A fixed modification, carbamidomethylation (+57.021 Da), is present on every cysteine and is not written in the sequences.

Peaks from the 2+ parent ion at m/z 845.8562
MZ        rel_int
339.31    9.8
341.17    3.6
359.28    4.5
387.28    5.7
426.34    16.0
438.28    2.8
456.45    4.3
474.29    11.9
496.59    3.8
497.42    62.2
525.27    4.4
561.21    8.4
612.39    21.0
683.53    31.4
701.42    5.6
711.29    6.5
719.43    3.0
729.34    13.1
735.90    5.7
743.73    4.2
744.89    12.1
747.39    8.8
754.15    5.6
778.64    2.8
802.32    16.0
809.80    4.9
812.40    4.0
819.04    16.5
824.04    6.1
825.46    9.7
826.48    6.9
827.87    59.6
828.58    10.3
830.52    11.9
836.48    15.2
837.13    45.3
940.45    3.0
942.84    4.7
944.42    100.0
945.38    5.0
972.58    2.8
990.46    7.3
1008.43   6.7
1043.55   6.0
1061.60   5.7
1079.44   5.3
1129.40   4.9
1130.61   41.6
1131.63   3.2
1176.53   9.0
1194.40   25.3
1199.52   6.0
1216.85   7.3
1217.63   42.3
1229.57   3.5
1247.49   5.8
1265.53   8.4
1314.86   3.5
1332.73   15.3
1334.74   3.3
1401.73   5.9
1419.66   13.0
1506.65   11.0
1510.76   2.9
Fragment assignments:
339.31 y3 +TGR(+6.02)
426.34 y4 +S
497.42 y5 +A
612.39 y6 +D
683.53 y7 +A
944.42 y9 +TC
1130.61 y10 +W
1217.63 y11 +S
1332.73 y12 +D
1419.66 y13 +S
1506.65 y14 +S
754.15 y14^2
802.32 y15^2 +P
359.28 b4
474.29 b5 +D
561.21 b6 +S
747.39 b7 +W
1008.43 b9 +TC
1079.44 b10 +A
1194.40 b11 +D
1265.53 b12 +A
1510.76 b15 +STG
825.46 y8-H2O
1199.52 y11-H2O
1401.73 y13-H2O
701.42 y13-H2O^2
744.89 y14-H2O^2
341.17 b4-H2O
729.34 b7-H2O
830.52 b8-H2O
990.46 b9-H2O
1061.60 b10-H2O
1176.53 b11-H2O
1247.49 b12-H2O
719.43 a7
837.13 parent-H2O^2
945.38 y9 iso1
1131.63 y10 iso1
Peptide matches:
1. SPSSDSWTCADASTGR(+6.02): 0.99
Chemical formula: C60[13C]6H101N21O29S
Calculated monoisotopic mass: 1689.6996 Da
Precursor error: -1.0 ppm
Matched intensity: 75%
Cleavages seen: 13 of 15
Protein: ADP-ribosylation factor GTPase-activating protein 1 (Arfgap1, Q9EPJ9)
Observed mass: 1689.698 Da

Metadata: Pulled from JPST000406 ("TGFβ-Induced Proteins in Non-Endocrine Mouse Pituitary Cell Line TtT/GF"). The material is from Mus musculus. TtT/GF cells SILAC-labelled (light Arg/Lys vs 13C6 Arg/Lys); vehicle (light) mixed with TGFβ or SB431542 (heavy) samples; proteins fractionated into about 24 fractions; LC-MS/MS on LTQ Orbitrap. The digest was prepared with trypsin. Spectrometer: LTQ Orbitrap. Fragment m/z values are accurate only to about 0.5.